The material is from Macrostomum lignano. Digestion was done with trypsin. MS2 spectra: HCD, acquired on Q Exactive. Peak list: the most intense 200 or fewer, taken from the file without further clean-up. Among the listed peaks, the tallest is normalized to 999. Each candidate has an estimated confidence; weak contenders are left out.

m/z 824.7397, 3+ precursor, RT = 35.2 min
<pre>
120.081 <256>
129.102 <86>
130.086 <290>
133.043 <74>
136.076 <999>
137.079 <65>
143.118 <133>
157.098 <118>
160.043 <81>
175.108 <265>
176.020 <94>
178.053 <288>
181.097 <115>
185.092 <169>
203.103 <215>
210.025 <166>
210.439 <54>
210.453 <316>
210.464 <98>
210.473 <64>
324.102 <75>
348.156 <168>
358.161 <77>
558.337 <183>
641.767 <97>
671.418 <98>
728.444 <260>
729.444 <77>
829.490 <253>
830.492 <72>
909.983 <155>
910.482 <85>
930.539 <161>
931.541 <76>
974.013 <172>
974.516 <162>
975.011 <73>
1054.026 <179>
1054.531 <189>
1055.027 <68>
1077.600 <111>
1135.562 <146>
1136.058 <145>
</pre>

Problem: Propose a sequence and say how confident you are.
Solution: TTYC[+57.0215]GAGWRNDIFTTGLSARPK, 0.99

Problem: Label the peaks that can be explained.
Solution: 136.076 = Y immonium, 130.086 = y(1)-17, 175.108 = a(2), 728.444 = y(7), 120.081 = F immonium, 829.490 = y(8), 203.103 = b(2), 1054.531 = y(19)^2 isotope, 558.337 = y(5), 1054.026 = y(19)^2, 974.013 = y(18)^2, 185.092 = b(2)-18, 348.156 = b(3)-18, 974.516 = y(18)^2 isotope, 930.539 = y(9), 909.983 = y(16)^2, 1135.562 = y(20)^2, 1136.058 = y(20)^2 isotope, 1077.600 = y(10), 671.418 = y(6), 641.767 = b(11)^2, 129.102 = y(1)-18, 910.482 = y(16)^2 isotope, 729.444 = y(7) isotope, 931.541 = y(9) isotope, 324.102 = int(YC[+57.0215]), 133.043 = C(cam) immonium, 975.011 = y(18)^2 2nd isotope, 830.492 = y(8) isotope, 1055.027 = y(19)^2 2nd isotope, 137.079 = Y immonium isotope